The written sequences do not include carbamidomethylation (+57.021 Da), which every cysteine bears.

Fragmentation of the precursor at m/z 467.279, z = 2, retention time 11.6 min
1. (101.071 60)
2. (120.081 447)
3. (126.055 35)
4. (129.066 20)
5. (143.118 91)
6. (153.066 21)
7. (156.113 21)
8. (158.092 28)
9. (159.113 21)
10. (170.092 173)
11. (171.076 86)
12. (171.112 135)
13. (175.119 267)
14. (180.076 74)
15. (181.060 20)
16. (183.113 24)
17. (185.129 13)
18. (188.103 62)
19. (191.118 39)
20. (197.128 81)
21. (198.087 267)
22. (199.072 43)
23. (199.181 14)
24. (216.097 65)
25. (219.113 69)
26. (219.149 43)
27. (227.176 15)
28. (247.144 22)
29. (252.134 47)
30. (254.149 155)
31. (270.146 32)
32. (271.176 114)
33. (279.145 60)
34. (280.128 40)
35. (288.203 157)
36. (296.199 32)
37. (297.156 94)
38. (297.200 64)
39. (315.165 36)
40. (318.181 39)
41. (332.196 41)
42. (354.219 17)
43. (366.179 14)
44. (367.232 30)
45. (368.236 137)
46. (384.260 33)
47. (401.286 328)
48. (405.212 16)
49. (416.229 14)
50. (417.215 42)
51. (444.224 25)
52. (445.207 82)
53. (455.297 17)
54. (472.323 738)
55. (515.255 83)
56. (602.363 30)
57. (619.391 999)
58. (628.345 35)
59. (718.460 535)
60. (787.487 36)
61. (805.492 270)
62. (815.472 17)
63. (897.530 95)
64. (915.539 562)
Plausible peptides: {"QSVFAILR": 0.99}
Order taken from the database: none
Marked peaks:
619.39: y5
472.32: y4
718.46: y6
120.08: Imm-F
401.29: y3
805.49: y7
175.12: y1
198.09: b2-H2O
288.20: y2
271.18: y2-NH3
297.16: b3-H2O
515.26: b5-H2O
445.21: b4-NH3
219.11: internal-FA
216.10: b2
188.10: a2
101.07: a1
219.15: internal-VF-CO
199.07: b2-NH3
332.20: internal-FAI
191.12: internal-FA-CO
318.18: internal-VFA
315.17: b3
787.49: y7-H2O
628.35: b6-H2O
384.26: y3-NH3
602.36: y5-NH3
158.09: y1-NH3
444.22: b4-H2O
247.14: internal-VF
455.30: y4-NH3
405.21: internal-SVFA
227.18: internal-IL
199.18: internal-IL-CO
185.13: internal-AI

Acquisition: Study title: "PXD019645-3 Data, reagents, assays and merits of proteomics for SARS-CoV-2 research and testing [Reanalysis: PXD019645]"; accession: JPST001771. Experimental condition: material: cells. Protease used: trypsin. Instrument | Orbitrap Fusion Lumos.